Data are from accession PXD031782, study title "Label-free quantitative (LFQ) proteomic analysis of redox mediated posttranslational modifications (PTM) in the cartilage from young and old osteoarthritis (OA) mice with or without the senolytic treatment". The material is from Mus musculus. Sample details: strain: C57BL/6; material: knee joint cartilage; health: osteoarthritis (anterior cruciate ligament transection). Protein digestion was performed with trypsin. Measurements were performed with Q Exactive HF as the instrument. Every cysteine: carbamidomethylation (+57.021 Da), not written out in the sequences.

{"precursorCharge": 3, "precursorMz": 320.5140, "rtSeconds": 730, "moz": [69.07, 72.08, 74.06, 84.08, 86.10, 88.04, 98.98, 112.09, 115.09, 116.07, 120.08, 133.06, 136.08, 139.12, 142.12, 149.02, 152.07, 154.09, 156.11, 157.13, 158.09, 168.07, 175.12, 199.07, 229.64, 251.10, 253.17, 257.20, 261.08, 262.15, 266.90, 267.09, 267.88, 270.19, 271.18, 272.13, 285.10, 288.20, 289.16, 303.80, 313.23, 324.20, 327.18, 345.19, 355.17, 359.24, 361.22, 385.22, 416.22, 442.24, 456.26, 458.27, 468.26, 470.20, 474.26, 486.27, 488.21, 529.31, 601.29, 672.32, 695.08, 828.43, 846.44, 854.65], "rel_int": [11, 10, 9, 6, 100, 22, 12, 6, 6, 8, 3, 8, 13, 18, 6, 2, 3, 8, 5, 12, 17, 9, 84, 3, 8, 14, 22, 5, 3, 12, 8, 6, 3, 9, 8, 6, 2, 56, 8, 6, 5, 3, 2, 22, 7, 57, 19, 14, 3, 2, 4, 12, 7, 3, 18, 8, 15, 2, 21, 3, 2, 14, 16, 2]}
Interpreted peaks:
immonium L/I	86.10
y1	175.12
y3	359.24
y2	288.20
immonium D	88.04
b2-NH3	253.17
b5	601.29
y4	474.26
y1-NH3	158.09
y7	846.44
int RDTD	488.21
y7-H2O	828.43
b3	385.22
a4	458.27
immonium T	74.06
b2	270.19
y2-NH3	271.18
b4	486.27
b4-H2O	468.26
immonium R-NH3	112.09
int RD	272.13
y4-H2O	456.26
b6	672.32
Sequences that fit: {"IRDTDALR": "near certain"}
Modifications: none | Monoisotopic mass: 958.5196 Da | Precursor mass error: +0.6 ppm | Explained intensity: 65% | Cleavages seen: 7 of 7 | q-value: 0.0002 | Protein match: Chondroadherin (Chad, O55226) | Location: 336-343 | Neutral mass: 958.520 Da